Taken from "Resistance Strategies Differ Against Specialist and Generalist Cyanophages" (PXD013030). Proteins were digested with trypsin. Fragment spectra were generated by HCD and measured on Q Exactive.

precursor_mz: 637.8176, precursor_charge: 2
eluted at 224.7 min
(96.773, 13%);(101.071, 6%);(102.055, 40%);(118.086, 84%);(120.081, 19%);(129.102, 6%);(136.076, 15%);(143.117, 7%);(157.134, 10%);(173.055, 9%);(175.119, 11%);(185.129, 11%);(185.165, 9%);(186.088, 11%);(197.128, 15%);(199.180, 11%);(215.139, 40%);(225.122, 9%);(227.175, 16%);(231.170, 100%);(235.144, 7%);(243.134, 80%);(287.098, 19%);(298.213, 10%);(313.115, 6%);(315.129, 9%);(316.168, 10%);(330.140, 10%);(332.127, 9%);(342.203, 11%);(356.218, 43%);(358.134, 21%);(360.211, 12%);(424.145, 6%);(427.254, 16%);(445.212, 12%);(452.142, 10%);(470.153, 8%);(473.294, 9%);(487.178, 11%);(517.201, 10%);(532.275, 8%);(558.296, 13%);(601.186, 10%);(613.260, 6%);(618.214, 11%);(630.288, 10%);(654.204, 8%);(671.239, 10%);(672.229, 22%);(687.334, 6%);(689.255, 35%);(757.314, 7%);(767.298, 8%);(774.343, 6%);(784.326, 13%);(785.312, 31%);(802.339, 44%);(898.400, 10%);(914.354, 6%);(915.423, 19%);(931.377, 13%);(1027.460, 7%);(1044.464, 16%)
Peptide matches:
1. GDNAEMAIIELV, very strong
Elemental formula: C54H91N13O20S; Calculated monoisotopic mass: 1273.6224 Da; Error: -1.4 ppm; Explained intensity: 79%; Bond coverage: 10 of 11; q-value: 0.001; Order not fixed by the main ion series: G1-D2
Peak annotations: 118.086 -> y1; 231.170 -> y2; 360.211 -> y3; 473.294 -> y4; 173.055 -> b2; 287.098 -> b3; 358.134 -> b4; 487.178 -> b5; 618.214 -> b6; 689.255 -> b7; 802.339 -> b8; 915.423 -> b9; 1044.464 -> b10; 342.203 -> y3-H2O; 470.153 -> b5-NH3; 601.186 -> b6-NH3; 671.239 -> b7-H2O; 672.229 -> b7-NH3; 784.326 -> b8-H2O; 785.312 -> b8-NH3; 898.400 -> b9-NH3; 330.140 -> a4; 774.343 -> a8; 157.134 -> int AI-CO; 185.129 -> int AI; 186.088 -> int NA; 199.180 -> int II-CO; 215.139 -> int IE-CO; 225.122 -> int IE-H2O; 227.175 -> int II; 243.134 -> int IE; 298.213 -> int AII; 315.129 -> int NAE; 316.168 -> int MAI; 332.127 -> int AEM; 356.218 -> int IIE; 427.254 -> int AIIE; 445.212 -> int EMAI; 102.055 -> immonium E